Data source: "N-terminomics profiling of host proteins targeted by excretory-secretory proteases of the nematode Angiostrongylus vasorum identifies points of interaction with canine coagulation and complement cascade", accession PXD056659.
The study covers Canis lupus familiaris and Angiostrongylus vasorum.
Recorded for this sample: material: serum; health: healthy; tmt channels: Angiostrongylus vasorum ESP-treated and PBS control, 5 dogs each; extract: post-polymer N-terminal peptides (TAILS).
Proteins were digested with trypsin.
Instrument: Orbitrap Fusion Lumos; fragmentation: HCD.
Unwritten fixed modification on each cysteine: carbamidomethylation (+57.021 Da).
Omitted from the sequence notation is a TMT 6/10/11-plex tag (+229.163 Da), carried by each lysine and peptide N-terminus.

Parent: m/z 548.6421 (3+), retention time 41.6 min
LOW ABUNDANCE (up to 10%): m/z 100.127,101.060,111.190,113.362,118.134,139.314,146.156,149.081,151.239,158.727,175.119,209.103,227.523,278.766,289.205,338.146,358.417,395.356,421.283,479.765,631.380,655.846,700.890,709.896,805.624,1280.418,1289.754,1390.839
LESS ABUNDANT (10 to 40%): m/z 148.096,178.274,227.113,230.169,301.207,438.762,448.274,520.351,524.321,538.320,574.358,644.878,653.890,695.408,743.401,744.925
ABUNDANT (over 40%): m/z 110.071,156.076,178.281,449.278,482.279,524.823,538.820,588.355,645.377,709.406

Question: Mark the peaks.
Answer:
538.820: b6^2
645.377: b8^2
156.076: y1
588.355: b7^2
709.406: b9^2
110.071: imm. H
482.279: b5^2
438.762: b4^2
227.113: y2
230.169: tag ion
744.925: b10^2
700.890: b9-NH3^2
1289.754: b8
338.146: y3-NH3
209.103: y2-H2O
655.846: y10-NH3^2
289.205: a1

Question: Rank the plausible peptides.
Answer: SSKDSLVNQAH
Match probability: 99%

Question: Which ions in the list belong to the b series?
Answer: b4, b5, b6, b7, b8, b9 and b10.

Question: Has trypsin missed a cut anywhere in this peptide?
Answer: The count is 1, after K3.

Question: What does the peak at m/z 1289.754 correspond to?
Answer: m/z 1289.754 represents b8, namely the first 8 residues (SSKDSLVN), charge 1+.